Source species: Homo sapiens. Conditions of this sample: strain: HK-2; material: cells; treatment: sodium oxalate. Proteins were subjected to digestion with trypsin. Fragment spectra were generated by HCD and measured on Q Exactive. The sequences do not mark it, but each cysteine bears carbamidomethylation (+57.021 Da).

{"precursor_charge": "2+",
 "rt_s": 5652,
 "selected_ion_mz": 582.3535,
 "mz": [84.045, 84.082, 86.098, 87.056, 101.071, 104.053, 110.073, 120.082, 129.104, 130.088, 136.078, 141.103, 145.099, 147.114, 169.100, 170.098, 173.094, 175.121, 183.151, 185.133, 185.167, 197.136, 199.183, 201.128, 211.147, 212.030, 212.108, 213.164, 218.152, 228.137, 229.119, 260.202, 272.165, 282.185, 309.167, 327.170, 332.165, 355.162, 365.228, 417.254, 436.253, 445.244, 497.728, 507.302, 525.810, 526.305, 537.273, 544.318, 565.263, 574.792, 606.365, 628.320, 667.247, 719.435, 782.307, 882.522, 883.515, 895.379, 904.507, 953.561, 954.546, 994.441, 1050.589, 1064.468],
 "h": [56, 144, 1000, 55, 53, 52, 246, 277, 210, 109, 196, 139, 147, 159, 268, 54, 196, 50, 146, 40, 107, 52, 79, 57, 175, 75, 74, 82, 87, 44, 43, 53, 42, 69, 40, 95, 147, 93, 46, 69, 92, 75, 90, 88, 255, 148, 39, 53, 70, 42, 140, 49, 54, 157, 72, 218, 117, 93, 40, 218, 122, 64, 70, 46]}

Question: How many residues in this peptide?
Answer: 11 residues.

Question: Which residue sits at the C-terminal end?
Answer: K (lysine).

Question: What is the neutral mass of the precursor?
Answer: Computed: 1162.692 Da. Method: (m/z − 1.00728) × 2.

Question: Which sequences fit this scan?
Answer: LPAYLVAAFAK
ID confidence: 0.99
Other possibilities: none close

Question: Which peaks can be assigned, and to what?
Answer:
84.08: K-NH3 immonium
86.10: L/I immonium
120.08: F immonium
129.10: y1-H2O
130.09: y1-NH3
136.08: Y immonium
141.10: PA-CO internal
147.11: y1
169.10: PA internal
183.15: a2
185.17: LV-CO internal
201.13: y2-NH3
211.15: b2
213.16: LV internal
218.15: y2
282.19: b3
332.17: PAY internal
365.23: y3
417.25: a4
436.25: y4
445.24: b4
507.30: y5
525.81: y10++
544.32: PAYLV internal
606.37: y6
719.44: y7
882.52: y8
953.56: y9
1050.59: y10

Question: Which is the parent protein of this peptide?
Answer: Nucleolar complex protein 4 homolog (NOC4L, Q9BVI4), residues 360 to 370.

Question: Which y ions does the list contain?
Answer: y1, y2, y3, y4, y5, y6, y7, y8, y9 and y10.

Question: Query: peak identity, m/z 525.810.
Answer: m/z: 525.810 | Ion: y10++ | Description: the last 10 residues (PAYLVAAFAK), charge 2+

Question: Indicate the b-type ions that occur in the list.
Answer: b2, b3 and b4.